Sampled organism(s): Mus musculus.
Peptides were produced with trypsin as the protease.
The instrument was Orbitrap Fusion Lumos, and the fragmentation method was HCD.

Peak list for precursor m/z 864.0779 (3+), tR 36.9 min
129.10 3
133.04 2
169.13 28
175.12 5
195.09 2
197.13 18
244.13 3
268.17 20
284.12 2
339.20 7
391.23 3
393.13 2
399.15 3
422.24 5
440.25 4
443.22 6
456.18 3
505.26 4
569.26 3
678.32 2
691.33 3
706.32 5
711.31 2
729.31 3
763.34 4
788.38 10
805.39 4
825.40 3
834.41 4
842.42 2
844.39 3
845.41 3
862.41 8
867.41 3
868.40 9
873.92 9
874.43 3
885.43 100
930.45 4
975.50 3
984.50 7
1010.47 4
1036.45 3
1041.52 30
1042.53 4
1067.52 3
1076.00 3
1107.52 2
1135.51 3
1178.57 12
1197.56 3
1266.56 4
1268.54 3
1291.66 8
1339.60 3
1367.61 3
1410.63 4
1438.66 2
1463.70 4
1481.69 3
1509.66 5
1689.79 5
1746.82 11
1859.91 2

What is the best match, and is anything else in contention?
PVAATMC[+57.0215]IGPEGDLHGVPPGEC[+57.0215]AVR [99%]

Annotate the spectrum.
133.04  imm(C(cam))
169.13  a2
175.12  y1
195.09  int HG
197.13  b2
244.13  int AAT
268.17  b3
284.12  int GPE
339.20  b4
393.13  int TMC[+57.0215]
399.15  int PEGD
422.24  b5-18
440.25  b5
443.22  y8^2+
505.26  y4
691.33  y6
788.38  y7
844.39  b8
845.41  y16^2+
867.41  y8-18
868.40  y8-17
873.92  y17^2+
885.43  y8
930.45  y18^2+
984.50  y9
1010.47  y19^2+
1041.52  y10
1076.00  y20^2+
1178.57  y11
1197.56  y23^2+
1291.66  y12
1463.70  y14
1689.79  y16
1746.82  y17
1859.91  y18